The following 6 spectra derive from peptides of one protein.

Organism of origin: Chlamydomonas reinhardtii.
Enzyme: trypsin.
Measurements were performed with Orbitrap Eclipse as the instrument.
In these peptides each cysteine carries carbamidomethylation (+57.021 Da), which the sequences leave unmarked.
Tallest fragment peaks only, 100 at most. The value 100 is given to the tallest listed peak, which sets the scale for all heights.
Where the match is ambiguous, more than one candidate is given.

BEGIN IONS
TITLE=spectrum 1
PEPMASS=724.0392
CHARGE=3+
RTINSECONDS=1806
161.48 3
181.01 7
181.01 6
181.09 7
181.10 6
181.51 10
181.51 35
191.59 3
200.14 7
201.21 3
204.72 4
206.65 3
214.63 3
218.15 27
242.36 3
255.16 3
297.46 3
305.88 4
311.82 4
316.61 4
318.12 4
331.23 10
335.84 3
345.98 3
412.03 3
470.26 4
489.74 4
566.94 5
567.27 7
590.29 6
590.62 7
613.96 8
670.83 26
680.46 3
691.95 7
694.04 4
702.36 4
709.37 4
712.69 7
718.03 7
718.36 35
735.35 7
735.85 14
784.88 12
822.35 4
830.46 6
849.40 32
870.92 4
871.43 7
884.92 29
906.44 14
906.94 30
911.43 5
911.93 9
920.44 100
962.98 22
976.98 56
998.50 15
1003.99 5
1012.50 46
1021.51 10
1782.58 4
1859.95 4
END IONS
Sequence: KARPCRENVNDEVEAALAK, 0.99
Explained peaks:
- 200.14: b(2)
- 218.15: y(2)
- 331.23: y(3)
- 670.83: b(11)²⁺
- 718.03: precursor-H2O³⁺
- 718.36: precursor-NH3³⁺
- 735.35: b(12)²⁺
- 784.88: b(13)²⁺
- 830.46: y(8)
- 849.40: b(14)²⁺
- 884.92: b(15)²⁺
- 911.43: b(16)-H2O²⁺
- 911.93: b(16)-NH3²⁺
- 920.44: b(16)²⁺
- 976.98: b(17)²⁺
- 1003.99: b(18)-NH3²⁺
- 1012.50: b(8)
- 1021.51: y(18)²⁺

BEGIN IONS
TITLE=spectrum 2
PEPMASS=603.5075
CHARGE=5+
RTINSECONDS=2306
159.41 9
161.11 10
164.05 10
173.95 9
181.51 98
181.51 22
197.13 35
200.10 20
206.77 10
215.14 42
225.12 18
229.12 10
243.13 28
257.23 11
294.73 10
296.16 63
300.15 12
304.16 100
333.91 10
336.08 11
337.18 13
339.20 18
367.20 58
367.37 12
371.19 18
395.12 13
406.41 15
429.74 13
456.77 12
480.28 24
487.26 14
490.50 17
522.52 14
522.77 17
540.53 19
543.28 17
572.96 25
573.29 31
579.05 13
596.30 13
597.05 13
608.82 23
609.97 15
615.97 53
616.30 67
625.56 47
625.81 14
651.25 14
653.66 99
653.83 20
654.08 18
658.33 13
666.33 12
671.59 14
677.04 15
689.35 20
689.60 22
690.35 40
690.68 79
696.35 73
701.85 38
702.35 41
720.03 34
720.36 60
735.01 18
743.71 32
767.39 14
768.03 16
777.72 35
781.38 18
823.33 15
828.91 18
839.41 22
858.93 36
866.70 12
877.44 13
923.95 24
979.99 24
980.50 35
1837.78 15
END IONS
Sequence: EIAALDATAAQLESNIADKDDALRVDER, 0.99
Explained peaks:
- 200.10: internal AQ
- 215.14: a(2)
- 225.12: b(2)-H2O
- 229.12: internal LD
- 243.13: b(2)
- 296.16: b(3)-H2O
- 300.15: internal ALD
- 304.16: y(2)
- 367.20: b(4)-H2O
- 371.19: internal QLE
- 429.74: y(7)²⁺
- 480.28: b(5)-H2O
- 487.26: y(8)²⁺
- 572.96: y(15)³⁺
- 573.29: y(15)³⁺ isotope
- 608.82: y(10)²⁺
- 615.97: y(16)³⁺
- 616.30: y(16)³⁺ isotope
- 653.66: y(17)³⁺
- 666.33: y(11)²⁺
- 696.35: y(18)³⁺
- 701.85: y(12)²⁺
- 702.35: y(12)²⁺ isotope
- 720.03: y(19)³⁺
- 720.36: y(19)³⁺ isotope
- 743.71: y(20)³⁺
- 767.39: b(8)-H2O
- 839.41: y(23)³⁺
- 858.93: y(15)²⁺
- 979.99: y(17)²⁺
- 980.50: y(17)²⁺ isotope

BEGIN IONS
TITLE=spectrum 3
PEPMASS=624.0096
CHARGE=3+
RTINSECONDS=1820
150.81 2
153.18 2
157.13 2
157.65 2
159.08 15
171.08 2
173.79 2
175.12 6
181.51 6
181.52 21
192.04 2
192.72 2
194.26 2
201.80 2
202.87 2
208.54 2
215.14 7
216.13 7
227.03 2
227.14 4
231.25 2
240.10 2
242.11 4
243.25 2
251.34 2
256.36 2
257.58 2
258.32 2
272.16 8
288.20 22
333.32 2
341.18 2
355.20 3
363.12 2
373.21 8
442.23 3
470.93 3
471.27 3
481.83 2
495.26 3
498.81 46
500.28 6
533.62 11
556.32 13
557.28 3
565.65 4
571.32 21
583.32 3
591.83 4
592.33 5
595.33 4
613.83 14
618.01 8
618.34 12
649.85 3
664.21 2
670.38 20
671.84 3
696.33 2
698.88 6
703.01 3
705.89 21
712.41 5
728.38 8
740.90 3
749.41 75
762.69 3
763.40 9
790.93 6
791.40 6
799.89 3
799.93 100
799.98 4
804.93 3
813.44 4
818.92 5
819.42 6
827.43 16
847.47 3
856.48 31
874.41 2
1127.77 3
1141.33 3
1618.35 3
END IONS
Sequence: SALTSALDDKRGPLAQAR, 0.99
Explained peaks:
- 159.08: b(2)
- 175.12: y(1)
- 215.14: internal LT
- 272.16: b(3)
- 355.20: b(4)-H2O
- 373.21: b(4)
- 442.23: b(5)-H2O
- 498.81: y(9)²⁺
- 533.62: y(15)³⁺
- 556.32: y(10)²⁺
- 571.32: y(16)³⁺
- 613.83: y(11)²⁺
- 618.01: precursor-H2O³⁺
- 618.34: precursor-H2O³⁺ isotope
- 670.38: y(12)²⁺
- 705.89: y(13)²⁺
- 712.41: y(7)
- 740.90: y(14)-NH3²⁺
- 749.41: y(14)²⁺
- 790.93: y(15)-H2O²⁺
- 799.93: y(15)²⁺
- 847.47: y(16)-H2O²⁺
- 856.48: y(16)²⁺
- 874.41: b(9)

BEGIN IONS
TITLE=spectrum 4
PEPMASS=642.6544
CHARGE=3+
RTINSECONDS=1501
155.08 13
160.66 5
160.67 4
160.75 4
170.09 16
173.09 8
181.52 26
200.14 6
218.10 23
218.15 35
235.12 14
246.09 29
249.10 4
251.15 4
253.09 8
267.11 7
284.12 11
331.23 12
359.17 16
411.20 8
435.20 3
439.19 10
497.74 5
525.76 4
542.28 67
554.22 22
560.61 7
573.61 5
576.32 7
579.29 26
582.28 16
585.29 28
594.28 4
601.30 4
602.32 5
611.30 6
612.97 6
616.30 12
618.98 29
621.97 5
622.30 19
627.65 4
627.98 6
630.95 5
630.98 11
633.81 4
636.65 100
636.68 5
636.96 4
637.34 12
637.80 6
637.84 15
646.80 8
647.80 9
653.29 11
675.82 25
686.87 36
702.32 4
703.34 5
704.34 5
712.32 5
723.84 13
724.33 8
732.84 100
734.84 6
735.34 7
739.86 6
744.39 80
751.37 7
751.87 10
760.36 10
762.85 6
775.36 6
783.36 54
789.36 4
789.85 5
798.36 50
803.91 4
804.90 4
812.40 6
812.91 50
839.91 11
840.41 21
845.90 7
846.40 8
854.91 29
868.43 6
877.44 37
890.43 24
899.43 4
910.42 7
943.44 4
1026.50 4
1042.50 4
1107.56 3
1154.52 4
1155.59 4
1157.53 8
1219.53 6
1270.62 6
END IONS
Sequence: ATEHDVANRLNENMLAK, 0.99
Explained peaks:
- 155.08: b(2)-H2O
- 173.09: b(2)
- 200.14: y(2)-H2O
- 218.10: internal NM-CO
- 218.15: y(2)
- 246.09: internal NM
- 249.10: internal EH-H2O
- 253.09: internal HD
- 267.11: internal EH
- 284.12: b(3)-H2O
- 331.23: y(3)
- 359.17: internal NML
- 411.20: a(4)
- 439.19: b(4)
- 497.74: b(9)²⁺
- 542.28: y(14)³⁺
- 554.22: b(5)
- 576.32: y(5)
- 585.29: y(15)³⁺
- 611.30: b(11)²⁺
- 618.98: y(16)³⁺
- 636.65: precursor-H2O³⁺
- 637.34: y(11)²⁺
- 637.84: y(11)²⁺ isotope
- 653.29: b(6)
- 675.82: b(12)²⁺
- 686.87: y(12)²⁺
- 723.84: b(13)-H2O²⁺
- 724.33: b(7)
- 732.84: b(13)²⁺
- 744.39: y(13)²⁺
- 789.36: b(14)-H2O²⁺
- 789.85: b(14)-NH3²⁺
- 798.36: b(14)²⁺
- 803.91: y(14)-H2O²⁺
- 812.91: y(14)²⁺
- 845.90: b(15)-H2O²⁺
- 846.40: b(15)-NH3²⁺
- 854.91: b(15)²⁺
- 868.43: y(15)-H2O²⁺
- 877.44: y(15)²⁺
- 890.43: b(16)²⁺
- 1107.56: b(10)

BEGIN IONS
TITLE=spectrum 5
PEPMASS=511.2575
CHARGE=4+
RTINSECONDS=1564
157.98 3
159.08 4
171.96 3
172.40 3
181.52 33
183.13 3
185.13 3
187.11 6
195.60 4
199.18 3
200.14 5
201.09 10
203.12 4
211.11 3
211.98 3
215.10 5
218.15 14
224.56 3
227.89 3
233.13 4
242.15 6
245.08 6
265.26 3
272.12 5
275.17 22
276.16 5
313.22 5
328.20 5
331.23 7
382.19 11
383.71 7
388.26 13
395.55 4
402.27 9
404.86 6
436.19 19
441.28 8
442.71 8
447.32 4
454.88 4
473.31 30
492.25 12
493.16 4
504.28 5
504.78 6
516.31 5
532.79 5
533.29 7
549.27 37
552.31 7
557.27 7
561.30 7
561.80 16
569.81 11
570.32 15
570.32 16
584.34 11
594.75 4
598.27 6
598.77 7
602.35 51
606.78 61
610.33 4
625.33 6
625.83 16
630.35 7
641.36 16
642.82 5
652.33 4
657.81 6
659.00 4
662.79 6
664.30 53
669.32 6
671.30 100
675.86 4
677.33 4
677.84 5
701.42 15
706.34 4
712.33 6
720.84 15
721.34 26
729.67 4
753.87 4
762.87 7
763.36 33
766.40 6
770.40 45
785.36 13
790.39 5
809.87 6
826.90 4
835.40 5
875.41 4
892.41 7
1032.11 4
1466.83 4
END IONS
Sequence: ARPCRENVNDEVEAALAK, 0.99
Explained peaks:
- 185.13: internal AL
- 200.14: y(2)-H2O
- 201.09: internal EA
- 218.15: y(2)
- 245.08: internal DE
- 272.12: internal EAA
- 313.22: y(3)-H2O
- 331.23: y(3)
- 402.27: y(4)
- 404.86: b(10)³⁺
- 442.71: b(7)²⁺
- 473.31: y(5)
- 492.25: b(8)²⁺
- 549.27: b(9)²⁺
- 584.34: y(6)-H2O
- 598.27: b(10)-NH3²⁺
- 598.77: b(10)-NH3²⁺ isotope
- 602.35: y(6)
- 606.78: b(10)²⁺
- 662.79: b(11)-NH3²⁺
- 671.30: b(11)²⁺
- 701.42: y(7)
- 712.33: b(12)-NH3²⁺
- 720.84: b(12)²⁺
- 721.34: b(12)²⁺ isotope
- 785.36: b(13)²⁺

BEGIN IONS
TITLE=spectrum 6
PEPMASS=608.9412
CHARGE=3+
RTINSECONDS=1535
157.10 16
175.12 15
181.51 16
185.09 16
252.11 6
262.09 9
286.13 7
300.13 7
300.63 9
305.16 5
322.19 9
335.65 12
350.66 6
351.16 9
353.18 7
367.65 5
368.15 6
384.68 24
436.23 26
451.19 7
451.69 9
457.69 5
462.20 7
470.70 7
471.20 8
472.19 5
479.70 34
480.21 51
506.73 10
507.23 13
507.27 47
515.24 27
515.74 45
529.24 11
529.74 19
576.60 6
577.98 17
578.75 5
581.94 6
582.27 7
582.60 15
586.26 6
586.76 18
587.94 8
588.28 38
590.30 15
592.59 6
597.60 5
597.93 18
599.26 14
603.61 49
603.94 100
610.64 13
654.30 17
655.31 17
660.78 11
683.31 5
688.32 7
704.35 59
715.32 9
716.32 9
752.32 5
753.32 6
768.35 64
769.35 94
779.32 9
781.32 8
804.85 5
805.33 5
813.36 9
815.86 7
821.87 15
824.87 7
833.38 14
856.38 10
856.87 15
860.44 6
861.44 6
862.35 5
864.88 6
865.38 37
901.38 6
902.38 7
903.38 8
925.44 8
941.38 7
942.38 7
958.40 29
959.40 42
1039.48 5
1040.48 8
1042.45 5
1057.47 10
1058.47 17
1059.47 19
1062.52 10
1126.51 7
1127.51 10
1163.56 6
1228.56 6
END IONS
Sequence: PSYNHTSNGVNM[+15.9949]ANFR, 0.99
Explained peaks:
- 157.10: a(2)
- 175.12: y(1)
- 185.09: b(2)
- 300.13: b(5)²⁺
- 305.16: y(2)-NH3
- 322.19: y(2)
- 350.66: b(6)²⁺
- 384.68: y(6)²⁺
- 436.23: y(3)
- 451.19: b(8)²⁺
- 462.20: b(4)
- 470.70: b(9)-H2O²⁺
- 479.70: b(9)²⁺
- 507.27: y(4)
- 529.24: b(10)²⁺
- 586.26: b(11)²⁺
- 590.30: y(5)-CH4SO
- 599.26: b(5)
- 654.30: y(5)
- 704.35: y(6)-CH4SO
- 752.32: b(14)²⁺
- 768.35: y(6)
- 860.44: y(8)-CH4SO
- 861.44: y(8)-CH4SO isotope
- 901.38: b(8)
- 941.38: b(9)-NH3
- 942.38: b(9)-NH3 isotope
- 958.40: b(9)
- 1057.47: b(10)

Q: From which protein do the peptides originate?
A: Tektin (CHLREDRAFT_24358, A8J8F6).

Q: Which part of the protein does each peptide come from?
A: PSYNHTSNGVNMANFR (2-17), ATEHDVANRLNENMLAK (274-290), SALTSALDDKRGPLAQAR (320-337), KARPCRENVNDEVEAALAK (344-362), ARPCRENVNDEVEAALAK (345-362), EIAALDATAAQLESNIADKDDALRVDER (384-411).

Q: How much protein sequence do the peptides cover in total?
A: Together they cover 98 out of 482 residues (20%).